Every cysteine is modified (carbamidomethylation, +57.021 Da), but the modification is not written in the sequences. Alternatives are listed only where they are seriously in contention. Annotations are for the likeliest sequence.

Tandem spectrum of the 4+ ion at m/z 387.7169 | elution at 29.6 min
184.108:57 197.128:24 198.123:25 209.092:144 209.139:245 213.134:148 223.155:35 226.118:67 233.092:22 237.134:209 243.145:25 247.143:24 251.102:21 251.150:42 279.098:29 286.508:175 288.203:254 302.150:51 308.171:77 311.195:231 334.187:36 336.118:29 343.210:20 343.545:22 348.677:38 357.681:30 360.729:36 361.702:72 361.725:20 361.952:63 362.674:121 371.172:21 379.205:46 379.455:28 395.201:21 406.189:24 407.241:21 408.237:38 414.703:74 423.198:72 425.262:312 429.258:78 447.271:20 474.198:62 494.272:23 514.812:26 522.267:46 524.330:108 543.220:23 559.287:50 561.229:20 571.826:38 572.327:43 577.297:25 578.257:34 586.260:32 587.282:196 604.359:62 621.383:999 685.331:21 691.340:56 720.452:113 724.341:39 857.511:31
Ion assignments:
ion	m/z
VP internal	197.128
HV-CO internal	209.139
y3^2+	213.134
IH-CO internal	223.155
b2-NH3	226.118
HV internal	237.134
b2	243.145
YD-CO internal	251.102
IH internal	251.150
YD internal	279.098
y7^3+	286.508
y2	288.203
GIH internal	308.171
y5^2+	311.195
HVP internal	334.187
YDG internal	336.118
y9^3+	343.210
y9^3+ iso1	343.545
y6^2+	360.729
b7-NH3^2+	406.189
GIHV internal	407.241
y3-NH3	408.237
b7^2+	414.703
DGIH internal	423.198
y3	425.262
y7^2+	429.258
IHVP internal	447.271
y4	524.330
b5-NH3	561.229
y10^2+	571.826
y10^2+ iso1	572.327
b5	578.257
y5-NH3	604.359
y5	621.383
b6	691.340
y6	720.452
y7	857.511
Rank 1: NKYDGIHVPVHIR (prob. 0.99)
PTMs: none; Theoretical neutral mass: 1546.8368 Da; Intensity explained: 74%; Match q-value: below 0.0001; Organism: Chaetomium thermophilum; Measured neutral mass: 1546.838 Da

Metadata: Source species: Thermochaetoides thermophila. Conditions of this sample: material: purified mitochondrial complex I. Digested with trypsin. For these measurements the instrument was Orbitrap Fusion Lumos and fragmentation was done by HCD.